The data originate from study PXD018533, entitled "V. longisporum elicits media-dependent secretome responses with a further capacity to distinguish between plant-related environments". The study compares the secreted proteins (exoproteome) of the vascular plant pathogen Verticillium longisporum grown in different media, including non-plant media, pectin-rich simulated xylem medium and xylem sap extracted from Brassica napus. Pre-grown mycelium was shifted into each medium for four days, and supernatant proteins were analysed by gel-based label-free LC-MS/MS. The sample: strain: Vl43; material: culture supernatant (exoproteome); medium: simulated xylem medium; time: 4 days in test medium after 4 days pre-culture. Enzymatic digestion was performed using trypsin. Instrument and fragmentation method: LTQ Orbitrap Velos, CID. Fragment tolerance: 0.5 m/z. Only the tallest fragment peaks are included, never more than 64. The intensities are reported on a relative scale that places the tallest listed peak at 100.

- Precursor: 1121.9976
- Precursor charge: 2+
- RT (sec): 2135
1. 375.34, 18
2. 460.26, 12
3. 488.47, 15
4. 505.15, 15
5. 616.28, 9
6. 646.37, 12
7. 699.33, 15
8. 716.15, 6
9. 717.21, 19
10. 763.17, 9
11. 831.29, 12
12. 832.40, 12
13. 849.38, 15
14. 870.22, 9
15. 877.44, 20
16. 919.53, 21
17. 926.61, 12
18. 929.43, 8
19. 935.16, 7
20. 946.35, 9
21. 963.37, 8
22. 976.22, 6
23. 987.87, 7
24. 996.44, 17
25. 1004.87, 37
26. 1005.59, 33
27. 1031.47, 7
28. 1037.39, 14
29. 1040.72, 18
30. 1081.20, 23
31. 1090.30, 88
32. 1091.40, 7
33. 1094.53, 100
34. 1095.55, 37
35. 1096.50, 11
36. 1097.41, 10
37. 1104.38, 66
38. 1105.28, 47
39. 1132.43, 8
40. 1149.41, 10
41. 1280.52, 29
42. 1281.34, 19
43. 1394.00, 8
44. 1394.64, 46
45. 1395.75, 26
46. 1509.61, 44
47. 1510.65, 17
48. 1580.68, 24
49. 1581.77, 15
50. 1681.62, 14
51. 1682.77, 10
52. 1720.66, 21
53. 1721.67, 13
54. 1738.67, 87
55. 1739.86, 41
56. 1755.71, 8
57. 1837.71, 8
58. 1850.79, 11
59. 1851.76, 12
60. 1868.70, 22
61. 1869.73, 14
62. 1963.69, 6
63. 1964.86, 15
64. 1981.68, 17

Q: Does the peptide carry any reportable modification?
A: Yes, record carbamidomethylation on C13 and oxidation on M15.

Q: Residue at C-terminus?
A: Lysine, written K.

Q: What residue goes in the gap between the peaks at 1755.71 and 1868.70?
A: Subtraction gives 112.99, which matches the residue mass of leucine or isoleucine (L/I) (113.08).

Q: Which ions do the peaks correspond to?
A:
1094.53,y9
1738.67,y15
1394.64,y11
1509.61,y12
1739.86,y15+i
1095.55,y9+i
1004.87,y18^2
1280.52,y10
1395.75,y11+i
1580.68,y13
1868.70,b17
919.53,y16^2
1720.66,y15-18
877.44,y7
1281.34,y10+i
717.21,b8-17
375.34,y3
1040.72,y19^2
1510.65,y12+i
505.15,b5
488.47,y4
849.38,b9
1964.86,b18-17
1581.77,y13+i
1037.39,y8
1681.62,y14
1869.73,b17+i
1721.67,y15-18+i
832.40,b9-17 or y14-18^2
646.37,b7-17
831.29,b9-18
1850.79,b17-18
1682.77,y14+i
1149.41,b11
870.22,y15^2
616.28,y5
946.35,b10-17
1132.43,b11-17
1755.71,b16
1837.71,y16
963.37,b10
1031.47,y19-18^2
976.22,y17^2
716.15,b8-18
1963.69,b18-18

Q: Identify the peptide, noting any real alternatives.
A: YAGNVGTADNWGC[Carbamidomethyl]NM[Oxidation]QIIDK (very strong)

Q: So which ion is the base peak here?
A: For m/z 1094.53, the assignment is y9: the last 9 residues (GCNMQIIDK), charge 1+.

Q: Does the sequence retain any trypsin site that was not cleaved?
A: None were missed.

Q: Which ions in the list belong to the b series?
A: b5, b9, b10, b11, b16 and b17.